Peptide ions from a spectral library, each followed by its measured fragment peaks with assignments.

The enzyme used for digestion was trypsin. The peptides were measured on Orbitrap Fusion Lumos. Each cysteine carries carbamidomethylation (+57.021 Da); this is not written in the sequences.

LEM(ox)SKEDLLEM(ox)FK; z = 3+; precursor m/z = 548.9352
136.08;11.9
143.12;11.1
147.11;8.9 y1
155.08;4.4
159.09;2.9
164.07;36.0
171.11;10.3
175.12;8.2
185.17;17.8
187.14;20.1
197.13;3.9
199.18;6.4
201.12;5.4
213.16;7.5
215.14;53.9 a2
229.10;4.0
243.13;4.4 b2
244.17;3.0
263.14;24.6
286.18;100.0
294.18;4.1 y2
318.18;5.0
328.17;3.7
334.18;4.8
357.25;13.6
385.25;10.4
417.25;6.0
423.24;6.2
429.25;5.7
455.79;2.9
474.24;6.0
484.33;4.7
530.33;4.8
570.26;4.7 y4
587.32;3.4
591.33;4.7
595.29;3.6
626.31;3.0
629.40;6.5
652.31;21.9
669.83;5.4 y11-CH4SO++
683.34;6.3 y5
688.31;7.8
689.42;4.7
701.84;3.5 y11++
714.45;5.1
715.87;6.0
716.35;5.3
725.36;5.7
734.35;4.1
750.38;4.7
757.39;3.3
760.44;4.3
763.34;7.3
776.45;3.8
780.37;7.3
787.39;6.1
849.37;3.1 b7
857.49;5.3
869.46;3.7
870.47;3.7
893.45;3.6 y7-H2O
918.43;3.5
996.53;3.6
Estimated probability: 99%

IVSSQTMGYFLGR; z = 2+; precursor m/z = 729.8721
129.10;44.7
130.09;9.7
136.08;33.2 imm(Y)
147.11;19.1
159.09;26.4
170.06;13.6
173.09;10.8
173.13;8.8
175.12;36.1 y1
183.15;15.1
185.09;8.8
185.13;10.1
185.16;82.6 a2
187.11;15.5 int(VS)
187.14;34.3
199.18;18.2
201.12;15.0
213.16;32.5 b2
215.14;16.1
216.10;12.0 int(SQ)
217.08;9.2
228.13;12.8
229.12;11.5
232.14;17.0 y2
233.16;13.9 int(FL-CO)
242.15;9.2
261.16;11.5 int(FL)
263.14;8.9
272.18;11.9
276.13;12.2
282.18;9.2 b3-H2O
288.20;23.2
300.16;9.8
345.22;10.0 y3
464.25;12.5
492.30;18.3 y4
516.21;16.6
655.35;10.2 y5
673.36;10.0
676.36;12.9
712.38;42.7 y6
795.38;16.4
824.44;10.9
843.42;33.1 y7
845.46;11.9
878.45;13.1
944.47;56.8 y8
958.44;16.7
986.49;13.7
987.50;18.3
1005.49;11.6
1055.50;8.9 y9-NH3
1072.53;17.6 y9
1116.53;14.5
1117.56;9.0
1159.56;24.7 y10
1199.63;9.4
1228.58;8.9 y11-H2O
1229.56;10.0 y11-NH3
1233.57;10.8
1244.60;10.0
1246.59;100.0 y11
1248.62;8.9
1346.65;9.0
Estimated probability: 90%

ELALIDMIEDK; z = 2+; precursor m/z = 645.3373
120.08;30.5
129.10;30.3 y1-H2O
130.09;12.5 y1-NH3
136.08;40.3
147.11;24.2 y1
157.13;20.4 int(LA-CO)
173.13;7.5
175.12;13.5
183.11;8.2
185.13;18.6 int(LA)
197.13;21.1
199.18;11.3
201.12;12.8 int(ID-CO)
215.14;100.0 a2
225.12;10.1 b2-H2O
229.12;7.8 int(ID)
242.15;10.0
243.13;30.3 b2
247.08;10.7 int(DM)
248.14;11.2
251.10;9.9
254.15;8.3
262.14;19.4 y2
268.17;7.2
276.14;7.8
279.10;21.2
296.16;20.5 b3-H2O
298.14;10.4
303.20;17.1
314.17;22.1 b3
359.17;42.9
360.16;20.3
373.17;24.5 y3-H2O
377.18;18.7
381.25;12.0
387.17;26.2
391.18;21.7 y3
405.18;18.5
409.25;8.4 b4-H2O
416.29;10.2
431.20;7.5
461.20;13.1
478.23;8.1
489.20;9.0 int(DMIE)
500.25;13.7
504.27;16.6 y4
517.34;23.9
544.28;11.3
609.32;7.2
635.31;27.4 y5
664.40;26.4
708.39;9.8
735.44;37.5
750.33;67.4 y6
821.47;10.8
835.45;12.6
848.52;37.9
863.42;68.2 y7
948.53;18.5
976.50;27.1 y8
1047.54;60.0 y9
1062.61;8.5
1104.63;11.4
1123.65;29.4
Estimated probability: 99%

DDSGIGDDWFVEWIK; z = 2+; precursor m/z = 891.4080
147.11;74.7 y1
155.08;17.3
157.13;17.2
159.09;67.7 imm(W)
171.11;21.7
173.13;20.8
175.12;56.3
178.28;22.0
183.15;21.8
185.09;15.3
185.13;20.4
201.09;16.3
201.12;37.9
203.07;29.6 a2
215.14;23.5
228.13;23.9 int(GIG)
229.12;19.3
231.06;60.2 b2
244.09;20.6
245.08;16.3
260.20;21.4 y2
270.07;18.3
272.17;19.0
275.17;24.2
292.17;15.4
294.18;15.8
299.13;17.5
300.08;47.2 b3-H2O
301.15;21.6
318.09;16.6 b3
332.19;53.5
357.11;72.8 b4-H2O
375.11;52.1 b4
376.19;19.5
442.20;17.7
446.17;17.2
446.28;59.9 y3
575.32;44.5 y4
596.03;15.8
612.84;18.6
621.23;17.5
674.39;29.4 y5
729.34;16.3
748.34;15.2
802.44;17.9
821.46;18.7 y6
868.41;16.4
873.43;15.8
1007.53;26.9 y7
1064.50;17.2
1125.64;16.2
1148.51;27.7
1188.53;19.2
1224.68;55.7
1237.59;20.7 y9
1294.61;100.0 y10
1309.76;43.3
1337.76;36.0
1354.82;22.0
1422.85;27.4
1450.84;40.2
1479.88;19.5
1564.88;29.3
1607.91;26.0
Estimated probability: 99%

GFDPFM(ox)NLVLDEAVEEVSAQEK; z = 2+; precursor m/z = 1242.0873
167.23;16.3
175.12;32.7
201.12;20.7
217.13;34.9 int(PF-CO)
224.07;20.4
245.13;52.0 int(PF)
258.11;19.7
258.15;30.9 y2-H2O
298.14;21.1
320.12;19.8 b3
346.86;20.5
366.86;18.1
375.17;20.8 int(M(ox)NL)
386.20;23.2 y3-H2O
387.19;40.6 y3-NH3
392.16;53.9 int(PFM(ox))
404.22;40.0 y3
438.25;40.6
475.25;31.5 y4
489.18;19.6
506.21;45.0 int(PFM(ox)N)
555.30;28.6
562.28;100.0 y5
574.27;22.4
619.30;41.4
620.28;21.9
661.35;39.2 y6
790.39;50.9 y7
808.29;32.2 b7-NH3
857.38;23.9
884.47;29.5
919.44;44.5 y8
1218.59;45.1 y11
1333.61;65.0 y12
1446.70;95.4 y13
1476.04;23.8
1545.77;71.2 y14
1611.28;21.3
Estimated probability: 99%